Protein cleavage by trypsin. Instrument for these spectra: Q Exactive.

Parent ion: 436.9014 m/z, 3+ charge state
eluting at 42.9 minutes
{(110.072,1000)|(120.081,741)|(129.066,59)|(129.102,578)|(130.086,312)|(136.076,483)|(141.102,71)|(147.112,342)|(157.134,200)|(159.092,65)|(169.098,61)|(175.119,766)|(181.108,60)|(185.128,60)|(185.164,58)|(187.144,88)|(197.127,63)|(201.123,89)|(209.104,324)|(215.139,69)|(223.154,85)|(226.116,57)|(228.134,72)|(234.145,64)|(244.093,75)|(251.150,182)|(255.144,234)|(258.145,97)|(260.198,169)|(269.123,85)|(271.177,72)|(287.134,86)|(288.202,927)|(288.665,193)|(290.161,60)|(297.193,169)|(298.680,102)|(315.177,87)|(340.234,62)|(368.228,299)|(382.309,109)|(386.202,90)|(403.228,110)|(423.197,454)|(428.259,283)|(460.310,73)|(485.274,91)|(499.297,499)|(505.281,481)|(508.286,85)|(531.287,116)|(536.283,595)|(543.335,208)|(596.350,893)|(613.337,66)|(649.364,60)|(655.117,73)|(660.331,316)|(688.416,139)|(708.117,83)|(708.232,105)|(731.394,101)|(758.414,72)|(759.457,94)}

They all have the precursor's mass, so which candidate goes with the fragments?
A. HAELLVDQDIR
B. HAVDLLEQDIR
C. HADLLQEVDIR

Best fit: B
Matching the b and y ions to the spectrum gives 6 for A, 9 for B and 4 for C.

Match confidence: firm, 99%
Peak annotations: 110.072 is imm(H), 175.119 is y(1), 181.108 is a(2), 209.104 is b(2), 271.177 is y(2)-NH3, 288.202 is y(2), 290.161 is b(3)-H2O, 386.202 is y(3)-NH3, 403.228 is y(3), 423.197 is b(4), 508.286 is a(5), 531.287 is y(4), 536.283 is b(5), 649.364 is b(6), 660.331 is y(5)
Likely co-fragmented peptide: GTQVVIIPAGVPR (3+, m/z 436.27): 287.134 is b(3), 428.259 is y(4), 485.274 is b(5), 499.297 is y(5), 596.350 is y(6)